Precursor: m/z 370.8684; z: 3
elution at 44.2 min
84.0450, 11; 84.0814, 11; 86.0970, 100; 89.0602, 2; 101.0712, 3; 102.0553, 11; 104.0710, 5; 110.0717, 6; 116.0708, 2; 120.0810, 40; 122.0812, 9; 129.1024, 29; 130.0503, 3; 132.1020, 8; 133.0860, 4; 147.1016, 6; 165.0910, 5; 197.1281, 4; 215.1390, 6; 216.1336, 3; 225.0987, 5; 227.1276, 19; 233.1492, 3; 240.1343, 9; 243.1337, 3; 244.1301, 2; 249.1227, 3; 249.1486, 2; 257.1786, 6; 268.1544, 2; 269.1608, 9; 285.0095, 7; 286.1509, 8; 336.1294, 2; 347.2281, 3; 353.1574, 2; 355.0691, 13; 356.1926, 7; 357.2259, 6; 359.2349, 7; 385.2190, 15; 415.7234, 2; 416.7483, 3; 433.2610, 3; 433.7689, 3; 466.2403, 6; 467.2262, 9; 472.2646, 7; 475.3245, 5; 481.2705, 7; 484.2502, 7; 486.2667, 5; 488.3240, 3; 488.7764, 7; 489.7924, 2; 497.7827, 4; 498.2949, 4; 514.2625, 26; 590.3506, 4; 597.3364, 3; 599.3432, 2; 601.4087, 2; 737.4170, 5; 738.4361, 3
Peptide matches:
1. REVEIQSHL (very strong)
PTMs: none | Theoretical neutral mass: 1109.5829 Da | Precursor error: +0.4 ppm | Explained intensity: 48% | Backbone bonds with an ion: 7 of 8 | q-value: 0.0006 | Species: Homo sapiens | Neutral mass: 1109.583 Da
Peak identities: y1 at 132.10 | y2 at 269.16 | y3 at 356.19 | y4 at 484.25 | y5 at 597.34 | b2 at 286.15 | b3 at 385.22 | b4 at 514.26 | y4-H2O at 466.24 | y4-NH3 at 467.23 | b4-NH3 2+ at 249.12 | a3 at 357.23 | a4 at 486.27 | int. SH at 225.10 | int. QSH at 353.16 | immonium E-H2O at 84.05 | immonium L/I at 86.10 | immonium Q at 101.07 | immonium E at 102.06 | immonium H at 110.07
Likely co-fragmented peptide: IEKFDKSKL (3+), giving b2 at 243.13 | y3 at 347.23 | y4 at 475.32 | y5 at 590.35 | y6 at 737.42

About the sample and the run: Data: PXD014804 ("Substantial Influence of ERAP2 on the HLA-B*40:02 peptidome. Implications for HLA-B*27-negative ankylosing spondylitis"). This one is from Homo sapiens. Peptides analyzed as is, no protease digest. Mass spectrometer: Q Exactive. Fragmentation method: HCD.